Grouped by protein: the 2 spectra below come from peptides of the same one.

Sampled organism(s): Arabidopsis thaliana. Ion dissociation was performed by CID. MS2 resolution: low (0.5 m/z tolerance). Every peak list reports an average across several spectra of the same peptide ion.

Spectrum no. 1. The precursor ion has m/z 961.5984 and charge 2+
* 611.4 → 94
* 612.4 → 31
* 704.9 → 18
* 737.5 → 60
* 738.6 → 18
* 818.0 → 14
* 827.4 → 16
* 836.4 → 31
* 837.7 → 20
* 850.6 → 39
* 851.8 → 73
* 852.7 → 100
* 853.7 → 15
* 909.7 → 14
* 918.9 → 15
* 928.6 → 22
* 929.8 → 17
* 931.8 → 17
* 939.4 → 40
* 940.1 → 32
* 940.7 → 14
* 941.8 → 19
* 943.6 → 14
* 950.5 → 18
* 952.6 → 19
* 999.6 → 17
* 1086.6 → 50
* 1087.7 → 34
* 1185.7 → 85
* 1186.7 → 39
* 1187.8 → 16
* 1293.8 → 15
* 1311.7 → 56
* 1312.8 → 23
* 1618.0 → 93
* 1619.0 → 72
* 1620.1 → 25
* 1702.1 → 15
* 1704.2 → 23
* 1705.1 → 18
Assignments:
y5: 611.4
y11: 1185.7
b1: 737.5
b7: 1311.7
y10: 1086.6
y11 13C: 1186.7
y10 13C: 1087.7
b2: 836.4
y5 13C: 612.4
b7 13C: 1312.8
y8: 928.6
prec-H2O²⁺: 952.6
b1 13C: 738.6
b8²⁺: 704.9
y9: 999.6
y7: 827.4
b7-H2O: 1293.8
b10²⁺: 818.0
Ranked matches:
* (itraq8)-K(itraq8)VSATSEPLLLR, firm

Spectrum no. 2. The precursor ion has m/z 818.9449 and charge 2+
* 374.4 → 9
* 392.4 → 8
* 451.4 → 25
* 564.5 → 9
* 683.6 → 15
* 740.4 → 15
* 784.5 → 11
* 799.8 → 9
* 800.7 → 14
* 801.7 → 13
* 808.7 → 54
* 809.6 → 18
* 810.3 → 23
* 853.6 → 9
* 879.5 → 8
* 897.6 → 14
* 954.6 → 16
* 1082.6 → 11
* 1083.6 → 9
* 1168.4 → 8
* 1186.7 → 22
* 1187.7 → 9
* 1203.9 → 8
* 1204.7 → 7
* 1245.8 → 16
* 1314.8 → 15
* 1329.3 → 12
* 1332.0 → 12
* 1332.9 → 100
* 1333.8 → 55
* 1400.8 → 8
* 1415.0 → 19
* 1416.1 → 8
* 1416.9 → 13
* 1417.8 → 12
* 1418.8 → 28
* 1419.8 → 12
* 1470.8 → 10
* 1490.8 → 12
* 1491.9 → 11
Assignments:
y1: 451.4
prec-H2O²⁺: 810.3
b7: 1186.7
y7: 1245.8
y5: 954.6
y3: 740.4
b3: 683.6
b5: 897.6
y6: 1082.6
b4: 784.5
y6 13C: 1083.6
b7 13C: 1187.7
y4: 853.6
b5-H2O: 879.5
b1: 392.4
Ranked matches:
* (itraq8)-SYQTLC(cam)EK(itraq8), firm

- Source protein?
  Uroporphyrinogen decarboxylase 2, chloroplastic (HEME2, O22886).

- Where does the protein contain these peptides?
  KVSATSEPLLLR (47-58), SYQTLCEK (82-89).

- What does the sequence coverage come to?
  5% (20 of 394 residues).